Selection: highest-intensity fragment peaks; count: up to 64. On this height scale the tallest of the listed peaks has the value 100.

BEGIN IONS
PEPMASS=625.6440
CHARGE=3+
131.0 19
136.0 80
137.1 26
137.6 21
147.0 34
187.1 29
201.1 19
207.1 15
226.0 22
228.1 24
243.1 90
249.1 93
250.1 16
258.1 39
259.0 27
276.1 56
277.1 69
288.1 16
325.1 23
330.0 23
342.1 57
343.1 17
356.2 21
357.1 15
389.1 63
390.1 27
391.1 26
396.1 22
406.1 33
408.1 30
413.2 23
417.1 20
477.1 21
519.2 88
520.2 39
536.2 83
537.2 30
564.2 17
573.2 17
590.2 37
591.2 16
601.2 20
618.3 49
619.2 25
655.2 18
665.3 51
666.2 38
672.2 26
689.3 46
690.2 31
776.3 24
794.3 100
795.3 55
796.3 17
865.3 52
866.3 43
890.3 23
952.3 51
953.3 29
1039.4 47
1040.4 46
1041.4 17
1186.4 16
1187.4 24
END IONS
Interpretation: YINQVAFSSAEEFIEK, 0.99
Mods: none; Elemental formula: C86H127N19O28; Monoisotopic mass: 1873.9098 Da; Precursor error: +0.2 ppm; Matched intensity: 53%; Bond coverage: 13 of 15; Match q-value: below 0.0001; Organism: Trichodesmium erythraeum
Annotation: Imm-Y = 136.0; y1 = 147.0; a2 = 249.1; y2 = 276.1; b2 = 277.1; y3 = 389.1; y8 2+ = 477.1; b4 = 519.2; y4 = 536.2; y4 iso1 = 537.2; b5-NH3 = 601.2; b5 = 618.3; b5 iso1 = 619.2; y5 = 665.3; b6-NH3 = 672.2; b6 = 689.3; y6-H2O = 776.3; y6 = 794.3; y6 iso1 = 795.3; y7 = 865.3; y8 = 952.3; y8 iso1 = 953.3; y9 = 1039.4; y10 = 1186.4

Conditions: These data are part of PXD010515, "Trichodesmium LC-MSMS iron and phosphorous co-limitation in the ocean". The sample is from Trichodesmium erythraeum IMS101. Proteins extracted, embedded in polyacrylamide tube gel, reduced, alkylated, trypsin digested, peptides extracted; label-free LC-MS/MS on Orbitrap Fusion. Recorded for this sample: strain: IMS101. The proteins underwent trypsin digestion. Measurements were performed with Orbitrap Fusion as the instrument. MS2 resolution: low (0.5 m/z tolerance).